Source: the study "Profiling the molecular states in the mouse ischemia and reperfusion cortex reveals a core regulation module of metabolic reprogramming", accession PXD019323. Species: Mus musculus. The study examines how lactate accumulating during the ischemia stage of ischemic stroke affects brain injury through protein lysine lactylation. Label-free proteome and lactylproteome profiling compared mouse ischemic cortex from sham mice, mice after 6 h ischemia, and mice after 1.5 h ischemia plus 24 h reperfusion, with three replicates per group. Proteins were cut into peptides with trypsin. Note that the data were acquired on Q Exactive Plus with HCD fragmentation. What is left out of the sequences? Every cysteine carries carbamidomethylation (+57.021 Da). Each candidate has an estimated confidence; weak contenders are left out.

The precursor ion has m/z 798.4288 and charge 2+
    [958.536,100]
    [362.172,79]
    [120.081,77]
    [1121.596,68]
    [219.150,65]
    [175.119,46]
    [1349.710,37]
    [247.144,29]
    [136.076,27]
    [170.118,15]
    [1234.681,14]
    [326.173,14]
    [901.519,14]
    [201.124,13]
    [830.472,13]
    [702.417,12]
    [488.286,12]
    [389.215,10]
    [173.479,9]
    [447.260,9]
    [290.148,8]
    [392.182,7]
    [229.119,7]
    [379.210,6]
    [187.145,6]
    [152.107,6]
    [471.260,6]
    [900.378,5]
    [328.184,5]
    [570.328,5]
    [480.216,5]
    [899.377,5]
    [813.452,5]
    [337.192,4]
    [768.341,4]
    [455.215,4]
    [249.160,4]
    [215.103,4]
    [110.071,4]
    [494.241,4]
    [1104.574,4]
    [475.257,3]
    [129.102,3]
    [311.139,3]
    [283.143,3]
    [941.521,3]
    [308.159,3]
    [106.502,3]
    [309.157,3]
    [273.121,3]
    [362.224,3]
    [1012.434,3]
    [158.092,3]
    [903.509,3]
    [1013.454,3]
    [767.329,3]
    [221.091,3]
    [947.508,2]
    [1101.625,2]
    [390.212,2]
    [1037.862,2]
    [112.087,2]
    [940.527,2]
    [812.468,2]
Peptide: FVDLYGAQK[+86.0368]VVDR
Certainty: probable
Modified residues: hydroxyisobutyrylation on K9 | Calculated mass: 1594.8355 Da | Precursor error: +4.7 ppm | Explained intensity: 82% | Bond coverage: 11 of 12
Annotation:
- y1, 175.119
- y2, 290.148
- y3, 389.215
- y4, 488.286
- y5, 702.417
- y6, 830.472
- y7, 901.519
- y8, 958.536
- y9, 1121.596
- y10, 1234.681
- y11, 1349.710
- b2, 247.144
- b3, 362.172
- b4, 475.257
- y1-NH3, 158.092
- y2-NH3, 273.121
- y4-NH3, 471.260
- y6-H2O, 812.468
- y6-NH3, 813.452
- y8-H2O, 940.527
- y9-NH3, 1104.574
- a2, 219.150
- a4, 447.260
- int(DL-CO), 201.124
- int(VD), 215.103
- int(YG), 221.091
- int(DL), 229.119
- int(DLY), 392.182
- Imm-R-NH3, 112.087
- Imm-F, 120.081
- Imm-Y, 136.076